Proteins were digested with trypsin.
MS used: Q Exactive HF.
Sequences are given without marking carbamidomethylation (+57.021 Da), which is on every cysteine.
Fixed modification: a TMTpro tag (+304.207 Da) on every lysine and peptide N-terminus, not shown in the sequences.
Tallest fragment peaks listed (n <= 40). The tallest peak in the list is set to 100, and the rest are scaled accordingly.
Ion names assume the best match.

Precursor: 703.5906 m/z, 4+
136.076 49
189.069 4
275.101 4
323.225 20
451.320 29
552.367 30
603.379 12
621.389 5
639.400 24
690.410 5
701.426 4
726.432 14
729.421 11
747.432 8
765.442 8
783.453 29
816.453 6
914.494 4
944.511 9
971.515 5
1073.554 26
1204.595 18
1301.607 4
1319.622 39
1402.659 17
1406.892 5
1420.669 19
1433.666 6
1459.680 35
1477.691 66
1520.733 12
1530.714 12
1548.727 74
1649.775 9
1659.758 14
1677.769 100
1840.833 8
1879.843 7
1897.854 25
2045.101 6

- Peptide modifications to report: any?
  Negative.

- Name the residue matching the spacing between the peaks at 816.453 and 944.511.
  The gap is 128.058, which matches glutamine (Q), residue mass 128.059.

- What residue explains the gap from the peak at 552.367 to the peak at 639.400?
  Gap 87.033: serine (S), residue mass 87.032.

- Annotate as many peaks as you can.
  136.076 is Y immonium | 189.069 is internal GM | 451.320 is y1 | 552.367 is y2 | 621.389 is y3-H2O | 639.400 is y3 | 701.426 is a4 | 726.432 is y4 | 729.421 is b4 | 765.442 is y5-H2O | 783.453 is y5 | 816.453 is b5 | 914.494 is y6 | 944.511 is b6 | 971.515 is y7 | 1073.554 is b7 | 1204.595 is b8 | 1301.607 is b9-H2O | 1319.622 is b9 | 1402.659 is b10-H2O | 1420.669 is b10 | 1459.680 is b11-H2O | 1477.691 is b11 | 1520.733 is a12 | 1530.714 is b12-H2O | 1548.727 is b12 | 1649.775 is a13 | 1659.758 is b13-H2O | 1677.769 is b13 | 1840.833 is b14 | 1879.843 is b15-H2O | 1897.854 is b15

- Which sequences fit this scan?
  1. VSTHSQEMDTGAEYGMGSSTK [99%]

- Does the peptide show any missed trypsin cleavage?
  There are none.